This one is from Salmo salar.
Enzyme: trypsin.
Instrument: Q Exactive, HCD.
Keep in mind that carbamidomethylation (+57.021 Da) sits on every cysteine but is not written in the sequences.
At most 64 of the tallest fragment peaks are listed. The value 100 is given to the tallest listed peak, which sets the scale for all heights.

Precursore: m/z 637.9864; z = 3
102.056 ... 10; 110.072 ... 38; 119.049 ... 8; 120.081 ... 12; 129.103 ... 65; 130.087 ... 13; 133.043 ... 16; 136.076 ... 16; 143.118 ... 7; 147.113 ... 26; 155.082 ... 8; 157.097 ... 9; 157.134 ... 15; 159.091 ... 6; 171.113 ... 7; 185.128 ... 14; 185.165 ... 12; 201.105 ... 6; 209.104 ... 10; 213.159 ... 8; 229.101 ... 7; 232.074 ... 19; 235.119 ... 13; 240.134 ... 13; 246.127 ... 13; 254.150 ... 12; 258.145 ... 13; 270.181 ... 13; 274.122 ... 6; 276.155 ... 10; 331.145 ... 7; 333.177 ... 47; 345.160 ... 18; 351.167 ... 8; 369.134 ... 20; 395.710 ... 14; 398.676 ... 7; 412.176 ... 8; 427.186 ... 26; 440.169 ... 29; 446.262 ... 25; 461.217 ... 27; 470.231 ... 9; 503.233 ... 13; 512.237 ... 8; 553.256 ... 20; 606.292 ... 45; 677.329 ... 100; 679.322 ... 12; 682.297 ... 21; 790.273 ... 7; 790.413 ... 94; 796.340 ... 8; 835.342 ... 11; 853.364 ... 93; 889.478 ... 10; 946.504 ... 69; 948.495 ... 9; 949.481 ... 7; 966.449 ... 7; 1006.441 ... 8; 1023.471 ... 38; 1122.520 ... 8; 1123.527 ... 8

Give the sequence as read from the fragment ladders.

Precursor (3+) at m/z 637.9864: neutral mass 1910.937 Da.

y ladder from the C-terminus, baseline water + proton = 19.018:
y1 147.113: +128.095 = K
y2 276.155: +129.042 = E
y3 333.177: +57.022 = G
y4 446.262: +113.085 = L/I
y5 606.292: +160.030 = C(+57.02)
y6 677.329: +71.037 = A
y7 790.413: +113.084 = L/I
y8 889.478: +99.065 = V
y9 946.504: +57.026 = G
Last y ion to whole peptide (MH+): 965.44 = a gap, left open

b ladder from the N-terminus, baseline proton = 1.007:
b2 232.074: +231.067 = possibly A + C(+57.02)
b3 369.134: +137.060 = H
b4 440.169: +71.035 = A
b5 553.256: +113.087 = L/I
b6 682.297: +129.041 = E
b7 796.340: +114.043 = N
b8 853.364: +57.024 = G
b9 966.449: +113.085 = L/I
b10 1023.471: +57.022 = G

What the steps support is [gap 231.067]HALENGLGVLACLGEK; they leave the rest open. Each L may be isoleucine.

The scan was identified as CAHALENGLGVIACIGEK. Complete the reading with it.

C(+57.02)A accounts for the 231.067 gap (calc. 231.068).
The whole peptide comes to 1910.934 Da, against 1910.937 measured.

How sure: 99%
Identified fragments:
  147.11 y1 +K
  276.16 y2 +E
  333.18 y3 +G
  446.26 y4 +I
  606.29 y5 +C
  677.33 y6 +A
  790.41 y7 +I
  395.71 y7^2
  889.48 y8 +V
  946.50 y9 +G
  232.07 b2 +CA
  369.13 b3 +H
  440.17 b4 +A
  553.26 b5 +L
  682.30 b6 +E
  796.34 b7 +N
  398.68 b7^2
  853.36 b8 +G
  427.19 b8^2
  966.45 b9 +L
  1023.47 b10 +G
  512.24 b10^2
  129.10 y1-H2O
  130.09 y1-NH3
  258.15 y2-H2O
  1006.44 b10-NH3
  503.23 b10-H2O^2
  133.04 a1
  412.18 a4
  143.12 internal-GL-CO
  157.10 internal-GV
  157.13 internal-AL-CO
  171.11 internal-GL
  185.13 internal-AL
  185.17 internal-VI-CO
  209.10 internal-AH
  213.16 internal-VI
  246.13 internal-CI-CO
  270.18 internal-LGV
  274.12 internal-CI
  331.15 internal-CIG
  345.16 internal-IAC
  102.06 immonium E
  110.07 immonium H